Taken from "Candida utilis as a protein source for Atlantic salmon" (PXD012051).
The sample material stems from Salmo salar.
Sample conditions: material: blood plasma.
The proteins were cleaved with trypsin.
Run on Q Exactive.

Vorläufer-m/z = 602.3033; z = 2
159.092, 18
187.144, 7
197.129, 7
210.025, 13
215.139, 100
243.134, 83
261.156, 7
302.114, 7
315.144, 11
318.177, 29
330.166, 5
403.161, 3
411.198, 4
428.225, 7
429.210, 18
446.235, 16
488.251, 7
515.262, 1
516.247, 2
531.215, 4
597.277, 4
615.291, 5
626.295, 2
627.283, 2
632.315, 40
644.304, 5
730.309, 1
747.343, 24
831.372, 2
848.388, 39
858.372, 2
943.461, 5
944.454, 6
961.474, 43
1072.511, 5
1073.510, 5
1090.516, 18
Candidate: IELTDWQGNK - 99%
Modifications: none | Molecular formula: C53H82N14O18 | Share of listed intensity explained: 88% | Backbone bonds with an ion: 8 of 9 | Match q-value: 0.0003 | Protein: Fibrinogen gamma chain (fgg, A0A1S3RF10) | Taxon: Salmo salar | Observed mass: 1202.592 Da | Order taken from the database: N9-K10
Ion assignments: y2 (261.156), y3 (318.177), y4 (446.235), y5 (632.315), y6 (747.343), y7 (848.388), y8 (961.474), y9 (1090.516), b2 (243.134), y4-H2O (428.225), y4-NH3 (429.210), y5-NH3 (615.291), y6-NH3 (730.309), y8-NH3 (944.454), y9-H2O (1072.511), a2 (215.139), internal-DW (302.114), internal-WQ (315.144), internal-LTD (330.166), internal-TDW (403.161), internal-LTDW (516.247), Imm-W (159.092), y9-H2O M+1 (1073.510)